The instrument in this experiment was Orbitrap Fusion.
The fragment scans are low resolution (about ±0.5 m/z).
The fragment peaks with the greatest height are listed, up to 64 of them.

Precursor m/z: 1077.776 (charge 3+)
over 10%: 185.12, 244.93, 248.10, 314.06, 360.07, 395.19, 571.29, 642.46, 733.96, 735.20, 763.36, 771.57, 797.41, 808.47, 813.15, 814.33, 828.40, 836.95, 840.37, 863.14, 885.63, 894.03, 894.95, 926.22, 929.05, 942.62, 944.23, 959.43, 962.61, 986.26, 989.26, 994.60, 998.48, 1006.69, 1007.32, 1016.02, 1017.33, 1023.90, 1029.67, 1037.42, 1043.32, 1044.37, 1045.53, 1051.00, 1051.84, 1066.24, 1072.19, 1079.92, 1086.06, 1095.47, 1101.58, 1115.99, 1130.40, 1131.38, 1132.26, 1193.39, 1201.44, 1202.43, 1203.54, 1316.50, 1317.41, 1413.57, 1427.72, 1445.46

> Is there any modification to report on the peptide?
Yes, the peptide carries a heavy SILAC label on K2, a heavy SILAC label on K4, a heavy SILAC label on K6 and a heavy SILAC label on R27.

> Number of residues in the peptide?
It has 27 residues.

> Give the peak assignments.
185.12 y_1 +R[+10.0083]
314.06 y_2 +E
571.29 y_4 +QE
814.33 y_6 +QD
986.26 y_8 +GD
1043.32 y_9 +G
1130.40 y_10 +S
1201.44 y_11 +A
1316.50 y_12 +D
1445.46 y_13 +E
395.19 b_3 +EK[+8.0142]E
1413.57 b_11
894.03 b_14^2 +EED
1016.02 b_16^2 +ED
248.10 b_2-H2O
1086.06 b_18-H2O^2
1044.37 y_9 isotope
1131.38 y_10 isotope
1202.43 y_11 isotope
1317.41 y_12 isotope

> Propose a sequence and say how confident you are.
EK[+8.0142]EK[+8.0142]EK[+8.0142]EDDEEEEDEDASGGDQDQEER[+10.0083] (99%)